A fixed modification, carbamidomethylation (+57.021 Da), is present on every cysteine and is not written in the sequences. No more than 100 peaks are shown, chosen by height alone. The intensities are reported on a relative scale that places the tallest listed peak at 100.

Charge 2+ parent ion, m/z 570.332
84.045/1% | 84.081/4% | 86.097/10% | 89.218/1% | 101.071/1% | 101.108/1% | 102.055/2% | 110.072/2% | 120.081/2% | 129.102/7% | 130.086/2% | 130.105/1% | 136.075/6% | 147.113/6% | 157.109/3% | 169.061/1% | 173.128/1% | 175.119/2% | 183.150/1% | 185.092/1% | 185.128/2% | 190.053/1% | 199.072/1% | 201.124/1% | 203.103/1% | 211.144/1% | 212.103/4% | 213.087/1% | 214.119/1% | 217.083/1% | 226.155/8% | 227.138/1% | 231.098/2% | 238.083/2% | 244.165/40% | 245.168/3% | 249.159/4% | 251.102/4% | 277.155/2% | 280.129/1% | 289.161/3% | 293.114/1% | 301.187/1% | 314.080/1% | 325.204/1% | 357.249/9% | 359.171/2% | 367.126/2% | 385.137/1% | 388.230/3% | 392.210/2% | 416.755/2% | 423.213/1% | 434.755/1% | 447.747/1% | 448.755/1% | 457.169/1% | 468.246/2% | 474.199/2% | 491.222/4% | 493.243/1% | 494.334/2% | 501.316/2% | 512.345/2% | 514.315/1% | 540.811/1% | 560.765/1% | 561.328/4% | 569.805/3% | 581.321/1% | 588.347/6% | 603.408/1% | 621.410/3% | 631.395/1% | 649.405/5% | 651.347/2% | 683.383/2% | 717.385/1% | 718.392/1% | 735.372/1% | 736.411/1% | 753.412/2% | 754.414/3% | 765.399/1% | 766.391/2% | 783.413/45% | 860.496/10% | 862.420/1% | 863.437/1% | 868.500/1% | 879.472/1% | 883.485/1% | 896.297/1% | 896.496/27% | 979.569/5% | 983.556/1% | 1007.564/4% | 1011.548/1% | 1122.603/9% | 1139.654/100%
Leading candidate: RPLFGPDLPK, fairly confident
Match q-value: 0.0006 | Residues the ladder does not order: P2-F4, G5-D7
Fragment annotation: y_1 = 147.113; y_2 = 244.165; y_3 = 357.249; y_9 = 983.556; b_4 = 514.315; b_7 = 783.413; b_7^2 = 392.210; b_8 = 896.496; b_8^2 = 448.755; y_1-H2O = 129.102; y_1-NH3 = 130.086; y_2-H2O = 226.155; y_2-NH3 = 227.138; b_7-H2O = 765.399; b_7-NH3 = 766.391; b_8-NH3 = 879.472; a_8 = 868.500; parent-H2O^2 = 561.328; parent = 1139.654; Imm-K-NH3 = 84.081; Imm-L/I = 86.097; Imm-K = 101.108; Imm-F = 120.081; y_1-H2O M+1 = 130.105; y_2 M+1 = 245.168

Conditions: The sample was obtained from Arabidopsis thaliana. Experimental condition: strain: Col-0; material: root; treatment: biotin 150 µM, 1 h; extract: streptavidin pull-down of biotinylated proteins. Digested with trypsin. The peptides were measured on Q Exactive HF. Where isotope peaks gave a fragment's charge, it was converted to its singly charged m/z.